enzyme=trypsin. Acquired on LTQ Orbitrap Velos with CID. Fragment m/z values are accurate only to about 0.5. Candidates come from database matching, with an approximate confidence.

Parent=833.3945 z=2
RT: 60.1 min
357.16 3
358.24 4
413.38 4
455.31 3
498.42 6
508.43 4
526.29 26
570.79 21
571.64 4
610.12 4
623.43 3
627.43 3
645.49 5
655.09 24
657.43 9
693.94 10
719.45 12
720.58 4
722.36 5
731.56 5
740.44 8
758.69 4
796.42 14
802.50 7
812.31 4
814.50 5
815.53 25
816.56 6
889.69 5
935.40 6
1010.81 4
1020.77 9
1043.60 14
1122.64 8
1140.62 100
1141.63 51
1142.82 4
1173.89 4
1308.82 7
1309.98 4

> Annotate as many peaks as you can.
731.56 y8, 802.50 y9, 889.69 y10, 1043.60 y12, 1140.62 y13, 570.79 y13++, 1308.82 y15, 655.09 y15++, 719.45 y16++, 358.24 b3, 455.31 b4, 526.29 b5, 623.43 b6, 935.40 b10, 1173.89 b12, 693.94 b15++, 1122.64 y13-H2O, 508.43 b5-H2O, 498.42 a5, 1141.63 y13 isotope, 1309.98 y15 isotope

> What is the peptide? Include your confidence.
LDEPAPPGSAHTGGVGFG
Probability: 99%

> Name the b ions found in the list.
b3, b4, b5, b6, b10, b12 and b15.

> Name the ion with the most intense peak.
The signal at m/z 1140.62 is annotated y13: the last 13 residues (PPGSAHTGGVGFG), charge 1+.

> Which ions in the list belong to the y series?
y8, y9, y10, y12, y13, y15 and y16.

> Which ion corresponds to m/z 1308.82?
For m/z 1308.82, the assignment is y15: the last 15 residues (PAPPGSAHTGGVGFG), charge 1+.